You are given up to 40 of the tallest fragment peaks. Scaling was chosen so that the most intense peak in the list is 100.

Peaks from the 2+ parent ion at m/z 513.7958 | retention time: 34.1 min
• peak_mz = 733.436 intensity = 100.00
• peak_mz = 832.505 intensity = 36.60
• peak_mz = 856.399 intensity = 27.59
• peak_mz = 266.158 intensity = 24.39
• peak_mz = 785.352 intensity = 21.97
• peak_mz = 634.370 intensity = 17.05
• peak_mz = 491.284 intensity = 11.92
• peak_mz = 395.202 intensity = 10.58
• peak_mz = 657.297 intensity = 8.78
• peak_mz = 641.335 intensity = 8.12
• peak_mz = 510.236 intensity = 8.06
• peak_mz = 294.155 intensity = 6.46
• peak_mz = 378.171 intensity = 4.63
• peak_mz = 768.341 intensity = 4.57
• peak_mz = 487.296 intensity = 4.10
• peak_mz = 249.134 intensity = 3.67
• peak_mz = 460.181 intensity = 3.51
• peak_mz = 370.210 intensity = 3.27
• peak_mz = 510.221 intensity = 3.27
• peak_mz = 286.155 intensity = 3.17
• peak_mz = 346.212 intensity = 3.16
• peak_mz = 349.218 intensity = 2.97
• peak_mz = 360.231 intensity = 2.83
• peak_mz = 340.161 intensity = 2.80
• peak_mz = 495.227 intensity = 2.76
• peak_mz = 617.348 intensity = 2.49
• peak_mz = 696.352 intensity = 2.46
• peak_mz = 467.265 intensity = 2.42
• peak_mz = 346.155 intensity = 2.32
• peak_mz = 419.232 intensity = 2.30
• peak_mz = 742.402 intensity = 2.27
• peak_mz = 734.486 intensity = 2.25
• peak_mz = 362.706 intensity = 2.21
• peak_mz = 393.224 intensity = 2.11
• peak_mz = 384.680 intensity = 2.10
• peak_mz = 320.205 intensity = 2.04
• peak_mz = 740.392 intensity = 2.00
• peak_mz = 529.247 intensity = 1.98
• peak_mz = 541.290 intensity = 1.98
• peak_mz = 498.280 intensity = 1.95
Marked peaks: {"a(2)": 266.158, "y(2)-NH3": 286.155, "b(2)": 294.155, "VVF internal": 346.212, "b(6)(2+)": 362.706, "b(3)": 393.224, "y(4)": 487.296, "y(5)-NH3": 617.348, "y(5)": 634.370, "y(6)": 733.436, "y(7)": 832.505}
Ranking:
1) [+57.0215]-HVVFIAQR - favoured
2) H[+57.0215]VVFIAQR - outside chance
Protein's organism: Homo sapiens

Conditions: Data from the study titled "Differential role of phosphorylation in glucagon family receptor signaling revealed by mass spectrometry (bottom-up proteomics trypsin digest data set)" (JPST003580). The sample is from Homo sapiens. Recorded for this sample: strain: FreeStyle 293-F; material: cells; treatment: biotinylated GCGR antagonist; dose: 1 µM; time: 10 min. Cleavage enzyme: trypsin.